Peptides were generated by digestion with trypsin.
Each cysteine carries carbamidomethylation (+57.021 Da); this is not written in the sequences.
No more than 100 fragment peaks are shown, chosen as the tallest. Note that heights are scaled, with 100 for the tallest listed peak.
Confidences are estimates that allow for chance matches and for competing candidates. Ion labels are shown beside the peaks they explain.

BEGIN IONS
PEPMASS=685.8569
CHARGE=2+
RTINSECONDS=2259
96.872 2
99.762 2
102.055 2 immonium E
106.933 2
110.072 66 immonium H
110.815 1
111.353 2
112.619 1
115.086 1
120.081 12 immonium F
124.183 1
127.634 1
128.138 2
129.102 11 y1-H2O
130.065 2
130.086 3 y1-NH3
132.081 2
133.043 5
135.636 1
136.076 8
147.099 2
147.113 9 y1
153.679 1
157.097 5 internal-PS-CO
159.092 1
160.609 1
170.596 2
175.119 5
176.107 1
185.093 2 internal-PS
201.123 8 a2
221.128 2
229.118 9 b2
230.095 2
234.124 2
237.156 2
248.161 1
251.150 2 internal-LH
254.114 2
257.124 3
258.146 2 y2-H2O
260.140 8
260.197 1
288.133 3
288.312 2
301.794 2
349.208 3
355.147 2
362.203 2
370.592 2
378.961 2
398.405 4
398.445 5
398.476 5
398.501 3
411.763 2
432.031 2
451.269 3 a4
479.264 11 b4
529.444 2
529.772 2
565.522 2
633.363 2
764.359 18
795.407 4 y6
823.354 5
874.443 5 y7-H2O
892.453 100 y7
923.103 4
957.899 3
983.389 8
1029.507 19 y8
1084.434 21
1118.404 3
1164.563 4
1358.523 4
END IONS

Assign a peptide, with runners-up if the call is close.
DLLHPSFREEK [99%]

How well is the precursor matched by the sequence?
Calculation gives m/z 685.8568, hence an error of +0.2 ppm.